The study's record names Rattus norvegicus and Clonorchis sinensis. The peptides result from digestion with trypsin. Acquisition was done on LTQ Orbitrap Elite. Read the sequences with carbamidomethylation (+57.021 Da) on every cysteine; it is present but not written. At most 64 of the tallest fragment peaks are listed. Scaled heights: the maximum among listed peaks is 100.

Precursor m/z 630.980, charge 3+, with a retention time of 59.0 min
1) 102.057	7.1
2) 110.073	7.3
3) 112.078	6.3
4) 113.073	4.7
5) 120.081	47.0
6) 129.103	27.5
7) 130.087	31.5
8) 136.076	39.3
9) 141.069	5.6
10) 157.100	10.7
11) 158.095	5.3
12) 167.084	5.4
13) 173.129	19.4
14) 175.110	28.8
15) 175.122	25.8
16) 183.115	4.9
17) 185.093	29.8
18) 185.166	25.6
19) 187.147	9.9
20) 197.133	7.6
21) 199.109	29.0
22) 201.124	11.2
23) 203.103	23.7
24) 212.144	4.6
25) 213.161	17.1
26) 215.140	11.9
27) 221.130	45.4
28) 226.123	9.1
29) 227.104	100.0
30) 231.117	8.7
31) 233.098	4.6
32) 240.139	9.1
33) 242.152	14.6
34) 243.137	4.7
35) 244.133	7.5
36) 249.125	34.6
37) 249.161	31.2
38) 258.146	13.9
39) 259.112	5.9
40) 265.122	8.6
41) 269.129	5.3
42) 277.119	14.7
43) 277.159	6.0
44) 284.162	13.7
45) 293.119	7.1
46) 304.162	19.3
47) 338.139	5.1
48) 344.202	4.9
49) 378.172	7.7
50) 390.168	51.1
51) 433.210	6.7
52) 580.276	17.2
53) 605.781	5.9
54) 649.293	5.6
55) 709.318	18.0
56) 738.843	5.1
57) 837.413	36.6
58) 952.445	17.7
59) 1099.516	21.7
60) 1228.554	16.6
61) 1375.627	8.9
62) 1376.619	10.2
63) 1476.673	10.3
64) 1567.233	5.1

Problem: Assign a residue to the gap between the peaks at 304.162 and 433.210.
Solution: Here the gap is 129.048, a match for glutamate (E) with its residue mass of 129.043.

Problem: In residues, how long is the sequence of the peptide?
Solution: It has 15 residues.

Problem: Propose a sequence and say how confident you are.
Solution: {"TTVITFEFDKEFEER": "confident"}

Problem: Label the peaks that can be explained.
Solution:
- 102.057: E immonium
- 120.081: F immonium
- 158.095: y1-NH3
- 175.110: a2
- 175.122: y1
- 185.093: b2-H2O
- 203.103: b2
- 284.162: b3-H2O
- 304.162: y2
- 378.172: int TFE
- 433.210: y3
- 580.276: y4
- 605.781: y9-H2O(2+)
- 709.318: y5
- 738.843: y11(2+)
- 837.413: y6
- 952.445: y7
- 1099.516: y8
- 1228.554: y9
- 1375.627: y10
- 1376.619: y10 iso1
- 1476.673: y11

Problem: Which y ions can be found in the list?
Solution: y1, y2, y3, y4, y5, y6, y7, y8, y9, y10 and y11.

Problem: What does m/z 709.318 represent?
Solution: The signal at m/z 709.318 corresponds to y5, namely the last 5 residues (EFEER), charge 1+.